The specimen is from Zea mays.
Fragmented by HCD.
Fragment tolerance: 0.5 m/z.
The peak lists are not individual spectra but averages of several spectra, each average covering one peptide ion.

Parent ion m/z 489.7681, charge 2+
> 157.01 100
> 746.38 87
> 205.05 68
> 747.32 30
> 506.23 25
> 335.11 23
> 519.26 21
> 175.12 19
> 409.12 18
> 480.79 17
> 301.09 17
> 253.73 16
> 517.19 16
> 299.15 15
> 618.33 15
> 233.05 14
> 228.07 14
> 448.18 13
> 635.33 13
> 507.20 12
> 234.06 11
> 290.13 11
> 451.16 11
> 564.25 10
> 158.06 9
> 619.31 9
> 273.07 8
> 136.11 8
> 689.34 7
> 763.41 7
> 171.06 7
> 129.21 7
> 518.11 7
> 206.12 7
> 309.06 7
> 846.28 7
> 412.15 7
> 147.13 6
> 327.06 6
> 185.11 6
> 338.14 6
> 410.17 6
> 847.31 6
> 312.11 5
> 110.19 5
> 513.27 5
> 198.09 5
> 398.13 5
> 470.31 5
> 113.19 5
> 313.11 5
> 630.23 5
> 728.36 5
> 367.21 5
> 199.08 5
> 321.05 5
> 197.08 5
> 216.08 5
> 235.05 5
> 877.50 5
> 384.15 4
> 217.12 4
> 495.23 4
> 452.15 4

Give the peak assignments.
- y1 +K, 147.13
- y2 +S, 234.06
- y3 +T, 335.11
- y4 +L, 448.18
- y5 +A, 519.26
- y6 +V, 618.33
- y7 +A, 689.34
- y8 +G, 746.38
- y9 +M, 877.50
- b2 +TM, 233.05
- b3 +G, 290.13
- b3-NH3, 273.07
- b6-H2O, 513.27
- a2, 205.05
- precursor-H2O(2+), 480.79
- y8 M+1, 747.32

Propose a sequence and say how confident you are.
TMGAVALTSK [high, 99%]

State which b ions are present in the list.
b2 and b3.

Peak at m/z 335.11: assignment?
mz=335.11; ion=y3; description=the last 3 residues (TSK), charge 1+